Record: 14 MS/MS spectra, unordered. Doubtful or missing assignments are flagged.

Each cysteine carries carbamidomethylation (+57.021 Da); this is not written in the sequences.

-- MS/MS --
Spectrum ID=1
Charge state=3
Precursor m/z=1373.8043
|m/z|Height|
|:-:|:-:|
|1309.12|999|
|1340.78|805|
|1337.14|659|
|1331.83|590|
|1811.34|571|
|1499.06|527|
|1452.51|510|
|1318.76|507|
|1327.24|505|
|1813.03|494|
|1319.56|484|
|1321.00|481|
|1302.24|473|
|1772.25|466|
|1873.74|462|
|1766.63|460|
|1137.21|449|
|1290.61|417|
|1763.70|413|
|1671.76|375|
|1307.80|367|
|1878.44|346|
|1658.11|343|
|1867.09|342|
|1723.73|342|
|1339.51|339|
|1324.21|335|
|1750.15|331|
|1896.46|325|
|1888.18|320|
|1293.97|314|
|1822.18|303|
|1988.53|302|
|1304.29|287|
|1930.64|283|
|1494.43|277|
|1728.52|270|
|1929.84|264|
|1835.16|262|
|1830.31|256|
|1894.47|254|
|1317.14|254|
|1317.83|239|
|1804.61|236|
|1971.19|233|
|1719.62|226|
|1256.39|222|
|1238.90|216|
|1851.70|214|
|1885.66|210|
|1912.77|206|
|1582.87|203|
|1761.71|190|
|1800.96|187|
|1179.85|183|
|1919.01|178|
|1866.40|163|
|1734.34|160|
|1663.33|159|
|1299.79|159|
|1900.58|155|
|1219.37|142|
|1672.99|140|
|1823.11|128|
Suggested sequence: unassigned
Measured neutral mass: 4118.391 Da

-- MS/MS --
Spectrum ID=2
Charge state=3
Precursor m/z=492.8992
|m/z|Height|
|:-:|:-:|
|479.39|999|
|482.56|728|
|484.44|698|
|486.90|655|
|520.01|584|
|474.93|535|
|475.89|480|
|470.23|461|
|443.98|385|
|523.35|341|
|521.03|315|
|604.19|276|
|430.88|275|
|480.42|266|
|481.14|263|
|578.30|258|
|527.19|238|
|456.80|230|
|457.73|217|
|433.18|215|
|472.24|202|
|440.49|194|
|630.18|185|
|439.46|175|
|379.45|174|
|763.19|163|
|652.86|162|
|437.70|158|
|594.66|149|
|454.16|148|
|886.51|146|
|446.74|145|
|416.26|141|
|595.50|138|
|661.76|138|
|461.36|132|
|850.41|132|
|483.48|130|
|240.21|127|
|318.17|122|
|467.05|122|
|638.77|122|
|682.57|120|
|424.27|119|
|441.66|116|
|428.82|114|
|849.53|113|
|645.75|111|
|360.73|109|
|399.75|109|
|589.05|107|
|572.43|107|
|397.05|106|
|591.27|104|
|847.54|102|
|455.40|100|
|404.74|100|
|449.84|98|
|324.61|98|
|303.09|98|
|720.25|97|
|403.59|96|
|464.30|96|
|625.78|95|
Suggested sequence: KAPTETEEASEER
How sure: 0.65
Measured neutral mass: 1475.676 Da
Fragment matches: {"y3": 433.18, "y4": 520.01, "y5": 591.27, "y6": 720.25, "y6 2+": 360.73, "b5": 527.19, "b7 2+": 379.45, "b8 2+": 443.98, "b9 2+": 479.39, "b9-H2O 2+": 470.23, "p-H2O 3+": 486.90}

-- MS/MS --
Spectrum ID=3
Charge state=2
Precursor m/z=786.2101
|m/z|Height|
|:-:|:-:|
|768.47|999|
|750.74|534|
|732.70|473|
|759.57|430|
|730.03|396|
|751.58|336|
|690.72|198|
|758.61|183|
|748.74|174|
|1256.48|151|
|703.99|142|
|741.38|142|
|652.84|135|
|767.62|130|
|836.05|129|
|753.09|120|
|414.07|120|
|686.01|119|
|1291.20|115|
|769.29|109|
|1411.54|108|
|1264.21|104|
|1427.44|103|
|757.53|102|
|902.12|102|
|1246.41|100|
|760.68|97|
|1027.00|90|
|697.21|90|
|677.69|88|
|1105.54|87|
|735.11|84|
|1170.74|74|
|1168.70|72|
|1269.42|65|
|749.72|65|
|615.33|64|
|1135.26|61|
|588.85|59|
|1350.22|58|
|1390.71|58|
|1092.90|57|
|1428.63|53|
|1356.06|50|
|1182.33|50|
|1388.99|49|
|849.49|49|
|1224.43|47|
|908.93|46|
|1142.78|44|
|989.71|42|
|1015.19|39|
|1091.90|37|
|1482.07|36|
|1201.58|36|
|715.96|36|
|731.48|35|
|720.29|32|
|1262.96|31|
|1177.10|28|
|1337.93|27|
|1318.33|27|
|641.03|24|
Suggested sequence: unidentified
Measured neutral mass: 1570.406 Da

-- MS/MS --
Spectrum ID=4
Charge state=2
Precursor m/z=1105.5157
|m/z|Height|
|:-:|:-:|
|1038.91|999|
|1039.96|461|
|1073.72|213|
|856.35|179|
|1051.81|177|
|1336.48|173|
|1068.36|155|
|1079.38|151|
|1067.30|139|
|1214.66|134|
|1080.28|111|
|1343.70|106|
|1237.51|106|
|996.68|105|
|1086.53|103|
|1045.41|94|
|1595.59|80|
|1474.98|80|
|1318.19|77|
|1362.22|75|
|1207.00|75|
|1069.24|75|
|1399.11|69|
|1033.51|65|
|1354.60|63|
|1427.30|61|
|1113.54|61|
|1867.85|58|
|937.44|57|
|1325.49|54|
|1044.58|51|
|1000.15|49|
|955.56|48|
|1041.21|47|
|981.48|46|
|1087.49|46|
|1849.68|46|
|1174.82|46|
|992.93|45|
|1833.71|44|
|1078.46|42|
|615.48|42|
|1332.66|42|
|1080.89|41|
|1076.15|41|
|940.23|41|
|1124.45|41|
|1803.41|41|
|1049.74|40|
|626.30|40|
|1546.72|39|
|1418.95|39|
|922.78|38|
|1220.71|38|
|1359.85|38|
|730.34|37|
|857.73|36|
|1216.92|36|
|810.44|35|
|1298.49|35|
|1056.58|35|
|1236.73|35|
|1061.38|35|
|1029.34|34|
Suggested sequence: AM(+15.99)MISDAMETGTVQINSAPAR
How sure: 0.35
Could also be: AMM(+15.99)ISDAMETGTVQINSAPAR (0.35); AMMISDAM(+15.99)ETGTVQINSAPAR (0.20)
Organism: Ceratopteris richardii; Measured neutral mass: 2209.017 Da
Fragment matches, assuming the first: {"y6": 615.48, "y8": 856.35, "y9": 955.56, "y10": 1056.58, "y11": 1113.54, "y12": 1214.66, "y13": 1343.70, "b13": 1354.60, "b15": 1595.59, "b18": 1867.85, "y9-H2O": 937.44, "b10-H2O": 1079.38, "b12-H2O": 1237.51, "b13-H2O": 1336.48, "b18-H2O": 1849.68, "y19 2+ or b9": 996.68, "b10-H2O isotope": 1080.28}

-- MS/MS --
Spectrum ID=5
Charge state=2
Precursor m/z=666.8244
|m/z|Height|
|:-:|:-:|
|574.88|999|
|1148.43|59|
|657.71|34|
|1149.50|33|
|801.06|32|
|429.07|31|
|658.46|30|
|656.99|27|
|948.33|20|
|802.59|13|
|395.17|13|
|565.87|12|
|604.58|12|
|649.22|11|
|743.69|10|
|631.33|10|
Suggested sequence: AIPENEAADGFAK
How sure: 0.60
Measured neutral mass: 1331.634 Da
Fragment matches: {"y11": 1148.43, "y11 2+": 574.88, "p-H2O 2+": 657.71, "y11 isotope": 1149.50}

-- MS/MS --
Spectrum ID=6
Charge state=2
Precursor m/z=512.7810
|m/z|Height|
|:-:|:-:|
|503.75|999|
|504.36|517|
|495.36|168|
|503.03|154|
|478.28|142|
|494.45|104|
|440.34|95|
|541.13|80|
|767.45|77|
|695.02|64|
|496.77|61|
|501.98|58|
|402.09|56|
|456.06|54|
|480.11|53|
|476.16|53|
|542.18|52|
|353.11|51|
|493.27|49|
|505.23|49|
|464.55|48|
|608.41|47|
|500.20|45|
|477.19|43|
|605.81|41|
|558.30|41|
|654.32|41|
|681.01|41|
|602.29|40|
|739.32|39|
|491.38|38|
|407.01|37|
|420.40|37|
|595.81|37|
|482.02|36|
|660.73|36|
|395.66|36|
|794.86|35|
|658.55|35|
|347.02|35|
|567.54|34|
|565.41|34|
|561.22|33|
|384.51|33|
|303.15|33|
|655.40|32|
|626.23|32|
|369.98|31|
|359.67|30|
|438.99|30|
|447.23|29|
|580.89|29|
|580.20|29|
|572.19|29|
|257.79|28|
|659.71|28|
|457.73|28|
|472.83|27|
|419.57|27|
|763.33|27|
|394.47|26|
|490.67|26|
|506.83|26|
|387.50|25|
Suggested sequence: EQLLTHGAR
How sure: 0.35
Measured neutral mass: 1023.547 Da
Fragment matches: {"y3": 303.15, "y4": 440.34, "y5": 541.13, "y6": 654.32, "y7": 767.45, "p-H2O 2+": 503.75}

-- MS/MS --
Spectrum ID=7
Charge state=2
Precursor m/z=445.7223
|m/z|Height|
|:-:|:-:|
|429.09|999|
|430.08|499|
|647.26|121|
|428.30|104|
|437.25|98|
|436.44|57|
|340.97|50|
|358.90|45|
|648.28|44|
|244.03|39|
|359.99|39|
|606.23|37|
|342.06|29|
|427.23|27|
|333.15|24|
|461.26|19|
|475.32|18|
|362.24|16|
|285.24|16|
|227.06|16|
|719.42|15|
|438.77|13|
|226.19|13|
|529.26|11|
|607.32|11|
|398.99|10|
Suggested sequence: DQWQSVK
How sure: 0.40
Measured neutral mass: 889.430 Da
Fragment matches: {"y3": 333.15, "y5": 647.26, "b2": 244.03, "b2-NH3": 227.06, "y5 isotope": 648.28}

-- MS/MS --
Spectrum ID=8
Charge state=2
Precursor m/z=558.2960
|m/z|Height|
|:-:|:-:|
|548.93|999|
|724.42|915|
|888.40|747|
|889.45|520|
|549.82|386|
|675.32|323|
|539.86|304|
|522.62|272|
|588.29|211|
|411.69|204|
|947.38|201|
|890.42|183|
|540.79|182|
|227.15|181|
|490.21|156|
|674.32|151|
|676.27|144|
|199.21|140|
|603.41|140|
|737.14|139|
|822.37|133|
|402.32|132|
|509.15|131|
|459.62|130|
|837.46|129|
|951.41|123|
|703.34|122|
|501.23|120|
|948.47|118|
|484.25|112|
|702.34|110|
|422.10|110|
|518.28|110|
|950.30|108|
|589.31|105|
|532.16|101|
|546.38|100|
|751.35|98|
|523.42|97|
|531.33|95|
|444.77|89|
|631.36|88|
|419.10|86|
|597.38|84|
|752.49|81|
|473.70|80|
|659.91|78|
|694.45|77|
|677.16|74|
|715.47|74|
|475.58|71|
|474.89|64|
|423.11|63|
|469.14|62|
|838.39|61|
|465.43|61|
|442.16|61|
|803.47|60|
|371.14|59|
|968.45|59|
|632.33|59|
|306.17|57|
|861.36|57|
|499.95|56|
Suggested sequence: APSGEAIAIMR
How sure: 0.90
Organism: Ceratopteris richardii; Measured neutral mass: 1114.577 Da
Fragment matches: {"y2": 306.17, "y3": 419.10, "y4": 490.21, "y5": 603.41, "y6": 674.32, "y7": 803.47, "y9": 947.38, "b5": 442.16, "p-H2O 2+": 548.93, "y9 isotope": 948.47}

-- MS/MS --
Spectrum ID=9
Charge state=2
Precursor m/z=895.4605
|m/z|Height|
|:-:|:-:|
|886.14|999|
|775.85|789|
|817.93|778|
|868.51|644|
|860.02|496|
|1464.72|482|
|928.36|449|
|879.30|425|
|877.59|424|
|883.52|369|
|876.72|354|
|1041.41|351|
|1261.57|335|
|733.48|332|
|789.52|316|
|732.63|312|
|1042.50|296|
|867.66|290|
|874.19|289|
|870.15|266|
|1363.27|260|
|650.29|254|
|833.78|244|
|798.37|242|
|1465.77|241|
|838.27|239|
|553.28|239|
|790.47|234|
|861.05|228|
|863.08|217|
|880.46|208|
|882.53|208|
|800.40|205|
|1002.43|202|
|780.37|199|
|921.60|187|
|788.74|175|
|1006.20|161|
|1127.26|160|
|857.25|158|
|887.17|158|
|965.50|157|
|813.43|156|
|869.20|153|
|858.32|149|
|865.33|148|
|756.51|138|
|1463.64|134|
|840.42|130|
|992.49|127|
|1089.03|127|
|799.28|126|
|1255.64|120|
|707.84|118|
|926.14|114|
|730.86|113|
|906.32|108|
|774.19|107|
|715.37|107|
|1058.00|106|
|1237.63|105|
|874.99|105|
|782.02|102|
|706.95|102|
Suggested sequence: unidentified
Measured neutral mass: 1788.906 Da

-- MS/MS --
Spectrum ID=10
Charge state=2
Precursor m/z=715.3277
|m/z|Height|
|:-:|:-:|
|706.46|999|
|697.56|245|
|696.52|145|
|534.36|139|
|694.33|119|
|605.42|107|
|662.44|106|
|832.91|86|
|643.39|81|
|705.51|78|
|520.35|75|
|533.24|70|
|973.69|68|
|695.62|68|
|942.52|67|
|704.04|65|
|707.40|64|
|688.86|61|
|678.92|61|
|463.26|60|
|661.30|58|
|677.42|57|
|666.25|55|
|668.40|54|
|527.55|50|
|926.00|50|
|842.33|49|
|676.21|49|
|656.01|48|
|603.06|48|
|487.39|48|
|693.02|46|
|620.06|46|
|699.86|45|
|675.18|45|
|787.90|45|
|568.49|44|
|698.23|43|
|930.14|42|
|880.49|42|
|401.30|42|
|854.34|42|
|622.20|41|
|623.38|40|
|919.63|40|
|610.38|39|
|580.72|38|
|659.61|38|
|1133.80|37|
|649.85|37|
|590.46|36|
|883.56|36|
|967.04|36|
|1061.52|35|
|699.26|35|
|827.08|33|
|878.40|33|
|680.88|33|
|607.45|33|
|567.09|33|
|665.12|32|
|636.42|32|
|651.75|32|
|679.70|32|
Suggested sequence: not identified
Measured neutral mass: 1428.641 Da

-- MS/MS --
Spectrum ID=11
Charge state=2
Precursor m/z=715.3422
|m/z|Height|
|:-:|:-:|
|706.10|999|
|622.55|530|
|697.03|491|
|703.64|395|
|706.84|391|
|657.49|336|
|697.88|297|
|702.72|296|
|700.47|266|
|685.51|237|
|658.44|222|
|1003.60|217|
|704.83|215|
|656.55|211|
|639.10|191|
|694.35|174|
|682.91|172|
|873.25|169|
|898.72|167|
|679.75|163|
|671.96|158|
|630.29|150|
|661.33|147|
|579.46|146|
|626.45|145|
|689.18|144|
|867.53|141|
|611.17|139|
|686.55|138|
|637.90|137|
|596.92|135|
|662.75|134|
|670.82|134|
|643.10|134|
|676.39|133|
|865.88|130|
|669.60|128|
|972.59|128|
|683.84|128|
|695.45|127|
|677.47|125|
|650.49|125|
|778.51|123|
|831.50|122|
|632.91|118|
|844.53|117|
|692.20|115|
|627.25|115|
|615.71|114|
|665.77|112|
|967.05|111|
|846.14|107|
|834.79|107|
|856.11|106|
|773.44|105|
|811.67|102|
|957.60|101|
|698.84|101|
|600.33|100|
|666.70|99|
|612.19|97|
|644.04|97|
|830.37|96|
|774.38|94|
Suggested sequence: no confident match
Measured neutral mass: 1428.670 Da

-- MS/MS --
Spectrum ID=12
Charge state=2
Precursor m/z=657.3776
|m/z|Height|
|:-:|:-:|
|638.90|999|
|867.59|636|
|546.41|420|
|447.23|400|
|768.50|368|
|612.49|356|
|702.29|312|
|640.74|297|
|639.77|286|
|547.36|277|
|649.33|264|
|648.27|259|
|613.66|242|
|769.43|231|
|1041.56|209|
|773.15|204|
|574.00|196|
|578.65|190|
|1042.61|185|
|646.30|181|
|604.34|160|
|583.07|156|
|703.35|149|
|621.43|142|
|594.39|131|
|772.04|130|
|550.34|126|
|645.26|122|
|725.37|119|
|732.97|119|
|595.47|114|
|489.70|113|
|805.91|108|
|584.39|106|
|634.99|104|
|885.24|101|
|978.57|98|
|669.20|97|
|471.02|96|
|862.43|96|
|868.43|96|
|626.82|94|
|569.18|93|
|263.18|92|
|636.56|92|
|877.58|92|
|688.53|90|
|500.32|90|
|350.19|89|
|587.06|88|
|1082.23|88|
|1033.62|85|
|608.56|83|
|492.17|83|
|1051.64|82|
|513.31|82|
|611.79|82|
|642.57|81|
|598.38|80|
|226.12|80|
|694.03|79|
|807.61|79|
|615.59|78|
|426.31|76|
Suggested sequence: no confident match
Measured neutral mass: 1312.741 Da

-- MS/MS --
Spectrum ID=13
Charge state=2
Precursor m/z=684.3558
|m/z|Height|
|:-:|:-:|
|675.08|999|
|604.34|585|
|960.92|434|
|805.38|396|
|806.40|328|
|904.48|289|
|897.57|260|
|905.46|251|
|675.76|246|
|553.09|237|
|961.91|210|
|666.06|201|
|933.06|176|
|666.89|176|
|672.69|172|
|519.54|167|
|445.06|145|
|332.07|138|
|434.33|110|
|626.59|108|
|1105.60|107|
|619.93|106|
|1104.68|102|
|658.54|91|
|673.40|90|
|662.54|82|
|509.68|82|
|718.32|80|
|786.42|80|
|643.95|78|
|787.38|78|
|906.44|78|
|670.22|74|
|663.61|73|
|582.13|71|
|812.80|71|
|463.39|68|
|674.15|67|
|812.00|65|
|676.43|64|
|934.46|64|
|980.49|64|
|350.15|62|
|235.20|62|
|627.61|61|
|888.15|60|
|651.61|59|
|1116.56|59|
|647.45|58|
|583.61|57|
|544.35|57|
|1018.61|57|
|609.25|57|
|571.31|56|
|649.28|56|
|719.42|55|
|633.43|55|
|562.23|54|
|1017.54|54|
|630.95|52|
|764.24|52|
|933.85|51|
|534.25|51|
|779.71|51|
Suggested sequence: DFSLVSFHSISK isolated at M+1
How sure: 0.90
Measured neutral mass: 1366.697 Da (M+1 peak)
Fragment matches: {"y4": 434.33, "y5": 571.31, "y6": 718.32, "y7": 805.38, "y8": 904.48, "y9": 1017.54, "y9 2+": 509.68, "y10": 1104.68, "y10 2+": 553.09, "y11 2+": 626.59, "b3": 350.15, "b4": 463.39, "b5": 562.23, "b6": 649.28, "b3-H2O": 332.07, "b4-H2O": 445.06, "b5-H2O": 544.35, "a2": 235.20, "a5": 534.25, "a10": 1105.60, "p-H2O 2+": 675.08}

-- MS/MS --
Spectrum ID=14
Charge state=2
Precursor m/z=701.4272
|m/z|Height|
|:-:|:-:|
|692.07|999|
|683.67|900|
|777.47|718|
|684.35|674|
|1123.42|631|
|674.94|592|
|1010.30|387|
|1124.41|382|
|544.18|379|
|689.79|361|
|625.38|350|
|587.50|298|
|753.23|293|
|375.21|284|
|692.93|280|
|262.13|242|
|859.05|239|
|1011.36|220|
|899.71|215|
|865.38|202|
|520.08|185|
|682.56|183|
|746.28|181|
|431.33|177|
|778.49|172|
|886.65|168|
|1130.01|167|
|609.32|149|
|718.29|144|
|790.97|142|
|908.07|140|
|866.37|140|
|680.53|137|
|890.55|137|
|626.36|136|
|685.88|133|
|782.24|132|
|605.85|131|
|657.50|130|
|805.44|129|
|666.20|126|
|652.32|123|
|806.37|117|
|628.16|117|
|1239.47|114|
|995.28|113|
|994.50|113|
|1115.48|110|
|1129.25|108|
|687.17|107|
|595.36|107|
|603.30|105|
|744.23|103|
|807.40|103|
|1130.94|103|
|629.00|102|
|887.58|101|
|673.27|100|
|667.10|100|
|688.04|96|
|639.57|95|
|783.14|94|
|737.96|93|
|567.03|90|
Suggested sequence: unassigned
Measured neutral mass: 1400.840 Da

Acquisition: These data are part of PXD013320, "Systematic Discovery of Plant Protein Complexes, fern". Source organism: Ceratopteris richardii. Digestion of the proteins employed trypsin. Data were collected on Orbitrap Fusion. Fragment m/z values are accurate only to about 0.5.